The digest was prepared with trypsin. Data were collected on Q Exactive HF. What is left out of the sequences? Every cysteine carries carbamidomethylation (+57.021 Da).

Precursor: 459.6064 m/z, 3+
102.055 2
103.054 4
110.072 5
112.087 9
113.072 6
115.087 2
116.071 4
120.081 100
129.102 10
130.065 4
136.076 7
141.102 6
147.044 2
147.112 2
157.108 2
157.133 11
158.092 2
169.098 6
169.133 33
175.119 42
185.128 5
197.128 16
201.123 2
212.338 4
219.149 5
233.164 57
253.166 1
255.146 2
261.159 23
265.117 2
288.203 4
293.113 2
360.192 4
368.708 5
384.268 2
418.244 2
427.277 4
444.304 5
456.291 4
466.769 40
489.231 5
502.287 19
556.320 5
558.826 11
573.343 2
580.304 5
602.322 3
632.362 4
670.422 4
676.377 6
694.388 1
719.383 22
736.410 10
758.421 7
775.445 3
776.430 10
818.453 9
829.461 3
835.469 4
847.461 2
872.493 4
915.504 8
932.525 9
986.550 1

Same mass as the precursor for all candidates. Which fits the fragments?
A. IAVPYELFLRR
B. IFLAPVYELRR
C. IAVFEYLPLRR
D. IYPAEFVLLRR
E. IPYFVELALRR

Choice B, IFLAPVYELRR.

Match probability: 99%
Ion assignments: 120.081 F immonium; 233.164 a2; 175.119 y1; 466.769 y7++; 169.133 PV-CO internal; 261.159 b2; 719.383 y5-NH3; 502.287 y8++; 197.128 PV internal; 558.826 y9++; 157.133 LA-CO internal; 736.410 y5; 818.453 y6-NH3; 112.087 R-NH3 immonium; 932.525 y7; 915.504 b8-H2O; 136.076 Y immonium; 758.421 PVYELR internal; 141.102 AP-CO internal; 169.098 AP internal; 444.304 y3; 556.320 y4-NH3; 368.708 y5++; 489.231 PVYE internal; 185.128 LA internal; 632.362 y10++; 360.192 y5-NH3++; 602.322 PVYEL internal; 158.092 y1-NH3; 418.244 y6++; 573.343 y4; 293.113 YE internal; 157.108 y1-H2O; 265.117 YE-CO internal; 102.055 E immonium; 986.550 y8-NH3